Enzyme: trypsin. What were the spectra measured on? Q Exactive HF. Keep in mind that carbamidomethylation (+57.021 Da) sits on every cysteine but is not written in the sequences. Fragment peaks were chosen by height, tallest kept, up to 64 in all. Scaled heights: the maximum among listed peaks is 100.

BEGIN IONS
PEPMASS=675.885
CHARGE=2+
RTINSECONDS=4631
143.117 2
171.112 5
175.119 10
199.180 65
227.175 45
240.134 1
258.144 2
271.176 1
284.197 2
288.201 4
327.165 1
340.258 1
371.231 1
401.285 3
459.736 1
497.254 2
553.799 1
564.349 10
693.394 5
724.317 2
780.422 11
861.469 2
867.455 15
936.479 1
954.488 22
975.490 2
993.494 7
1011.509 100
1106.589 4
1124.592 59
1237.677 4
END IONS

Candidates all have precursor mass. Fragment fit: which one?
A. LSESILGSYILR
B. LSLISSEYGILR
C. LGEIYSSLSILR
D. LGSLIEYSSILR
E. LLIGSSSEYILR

Selected: E, LLIGSSSEYILR.

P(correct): 99%
Peaks accounted for: {"int IG-CO": 143.117, "int IG": 171.112, "y1": 175.119, "a2": 199.180, "b2": 227.175, "int IGS-H2O": 240.134, "int IGS": 258.144, "y2-NH3": 271.176, "int LIG": 284.197, "y2": 288.201, "b3": 340.258, "int LIGS": 371.231, "y3": 401.285, "y9-H2O 2+": 497.254, "y10-H2O 2+": 553.799, "y4": 564.349, "y5": 693.394, "y6": 780.422, "y7": 867.455, "y8-H2O": 936.479, "y8": 954.488, "y9-H2O": 993.494, "y9": 1011.509, "y10-H2O": 1106.589, "y10": 1124.592, "y11": 1237.677}